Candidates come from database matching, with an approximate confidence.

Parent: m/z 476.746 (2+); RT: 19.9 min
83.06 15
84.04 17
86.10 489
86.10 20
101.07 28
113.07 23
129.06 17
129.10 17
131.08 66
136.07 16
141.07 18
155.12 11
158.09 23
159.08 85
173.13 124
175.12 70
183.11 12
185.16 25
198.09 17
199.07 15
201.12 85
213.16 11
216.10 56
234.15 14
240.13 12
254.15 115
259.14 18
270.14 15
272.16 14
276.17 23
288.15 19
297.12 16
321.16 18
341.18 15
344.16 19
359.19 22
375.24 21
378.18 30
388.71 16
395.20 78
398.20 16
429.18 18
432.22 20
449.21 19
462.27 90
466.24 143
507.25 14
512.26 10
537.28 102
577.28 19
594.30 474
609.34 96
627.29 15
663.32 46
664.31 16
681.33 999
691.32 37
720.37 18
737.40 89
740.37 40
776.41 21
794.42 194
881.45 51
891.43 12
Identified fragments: 175.12 is y1 | 395.20 is y3 | 466.24 is y4 | 537.28 is y5 | 594.30 is y6 | 681.33 is y7 | 794.42 is y8 | 881.45 is y9 | 159.08 is b2 | 272.16 is b3 | 359.19 is b4 | 158.09 is y1-NH3 | 321.16 is y2-NH3 | 378.18 is y3-NH3 | 449.21 is y4-NH3 | 577.28 is y6-NH3 | 663.32 is y7-H2O | 664.31 is y7-NH3 | 776.41 is y8-H2O | 388.71 is y8-H2O++ | 432.22 is y9-H2O++ | 141.07 is b2-H2O | 254.15 is b3-H2O | 341.18 is b4-H2O | 398.20 is b5-H2O | 131.08 is a2 | 101.07 is internal-GA-CO | 129.06 is internal-GA | 173.13 is internal-SL-CO | 183.11 is internal-SL-H2O | 198.09 is internal-SGA-H2O | 201.12 is internal-SL | 216.10 is internal-SGA | 270.14 is internal-SLS-H2O | 288.15 is internal-SLS | 86.10 is immonium L/I | 136.07 is immonium Y
Suggested sequence: ASLSGAAGYR (confidence 99%)
Formula: C40H65N13O14
Theoretical neutral mass: 951.4774 Da
Share of listed intensity explained: 83%
Bond coverage: 8 of 9
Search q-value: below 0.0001
Protein match: non-specific serine/threonine protein kinase (ROP24, S8F7P3)
Residues: 240-249
Species: Toxoplasma gondii
Residues whose order the peaks leave open: G8-Y9

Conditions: Sample origin: Toxoplasma gondii ME49. Proteolysis was carried out with trypsin. Spectrometer: Orbitrap Eclipse.